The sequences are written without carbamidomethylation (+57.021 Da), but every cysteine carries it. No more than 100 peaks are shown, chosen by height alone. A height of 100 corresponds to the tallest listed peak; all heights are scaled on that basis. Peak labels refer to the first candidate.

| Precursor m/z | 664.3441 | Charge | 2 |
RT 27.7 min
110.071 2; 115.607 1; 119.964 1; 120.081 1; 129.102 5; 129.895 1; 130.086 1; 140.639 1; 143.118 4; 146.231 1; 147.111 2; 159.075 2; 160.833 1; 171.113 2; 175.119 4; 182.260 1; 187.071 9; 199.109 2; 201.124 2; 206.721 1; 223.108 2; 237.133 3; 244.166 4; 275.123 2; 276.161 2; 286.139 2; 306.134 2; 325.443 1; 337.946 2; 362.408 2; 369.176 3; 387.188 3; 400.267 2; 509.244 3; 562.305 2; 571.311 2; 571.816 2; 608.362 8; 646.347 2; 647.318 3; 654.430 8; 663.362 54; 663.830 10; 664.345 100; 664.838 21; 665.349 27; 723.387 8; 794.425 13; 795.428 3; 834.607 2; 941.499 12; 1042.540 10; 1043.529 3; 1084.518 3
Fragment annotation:
mz,ion
147.111,y1
244.166,y2
400.267,y3
608.362,y5
723.387,y6
794.425,y7
941.499,y8
1042.540,y9
571.311,y10++
187.071,b2
286.139,b3
387.188,b4
1084.518,b10
129.102,y1-H2O
130.086,y1-NH3
562.305,y10-H2O++
369.176,b4-H2O
159.075,a2
664.345,precursor++
201.124,int VT
110.071,Imm-H
120.081,Imm-F
571.816,y10++ isotope
795.428,y7 isotope
Rank 1: GEVTFADAHRPK
Match confidence: 99%
Other possibilities: none in contention
PTMs: none
Matched intensity: 54%
Backbone bonds with an ion: 9 of 11
Species: Homo sapiens
Precursor neutral mass: 1326.674 Da
Order not shown by the fragments: G1-E2, A8-H9

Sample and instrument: Sample origin: Homo sapiens. Fragmentation type: HCD.